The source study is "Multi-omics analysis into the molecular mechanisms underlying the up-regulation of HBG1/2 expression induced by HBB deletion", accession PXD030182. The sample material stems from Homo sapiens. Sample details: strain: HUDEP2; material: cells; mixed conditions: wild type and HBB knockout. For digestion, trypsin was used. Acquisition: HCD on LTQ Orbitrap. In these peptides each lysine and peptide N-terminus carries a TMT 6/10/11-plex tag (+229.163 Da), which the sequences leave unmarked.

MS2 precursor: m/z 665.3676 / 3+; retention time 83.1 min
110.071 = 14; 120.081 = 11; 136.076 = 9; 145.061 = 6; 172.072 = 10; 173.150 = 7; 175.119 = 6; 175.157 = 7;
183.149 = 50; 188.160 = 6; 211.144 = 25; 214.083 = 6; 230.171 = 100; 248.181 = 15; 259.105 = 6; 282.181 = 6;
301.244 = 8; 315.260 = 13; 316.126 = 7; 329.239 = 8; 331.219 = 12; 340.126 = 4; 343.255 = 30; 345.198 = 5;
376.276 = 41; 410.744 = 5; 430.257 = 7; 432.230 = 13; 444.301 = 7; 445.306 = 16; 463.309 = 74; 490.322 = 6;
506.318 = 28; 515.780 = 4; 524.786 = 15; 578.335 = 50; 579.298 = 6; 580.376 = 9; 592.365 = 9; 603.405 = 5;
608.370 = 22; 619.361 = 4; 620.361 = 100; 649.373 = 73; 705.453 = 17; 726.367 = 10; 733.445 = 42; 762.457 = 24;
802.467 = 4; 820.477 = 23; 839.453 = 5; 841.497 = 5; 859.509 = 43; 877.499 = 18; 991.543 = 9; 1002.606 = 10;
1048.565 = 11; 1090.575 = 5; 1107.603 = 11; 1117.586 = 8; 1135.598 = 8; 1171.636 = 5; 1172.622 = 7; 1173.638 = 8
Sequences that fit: {"IYNISGNGSPLADSK": "strong"}
Mods: only the fixed ones
Chemical formula: C82[13C]8H146N20[15N]2O28
Precursor error: -3.8 ppm
Share of listed intensity explained: 75%
Taxon: Homo sapiens
Residues whose order the peaks leave open: none
Matched peaks: 136.08 Imm-Y, 145.06 internal-SG, 172.07 internal-GN, 183.15 internal-PL-CO, 211.14 internal-PL, 230.17 cleaved tag, 259.11 internal-SGN, 282.18 internal-PLA, 315.26 a1, 316.13 internal-SGNG, 343.26 b1, 376.28 y1, 430.26 y6^2, 463.31 y2, 506.32 b2, 578.34 y3, 592.37 a3, 620.36 b3, 649.37 y4, 705.45 a4, 733.45 b4, 762.46 y5, 802.47 b5-H2O, 820.48 b5, 841.50 y6-H2O, 859.51 y6, 877.50 b6, 991.54 b7, 1048.57 b8, 1107.60 a9, 1135.60 b9
Apparently also in the isolation window: SDFFINK [z=2] - 432.23 b2, 490.32 y2, 579.30 b3, 603.41 y3, 726.37 b4, 839.45 b5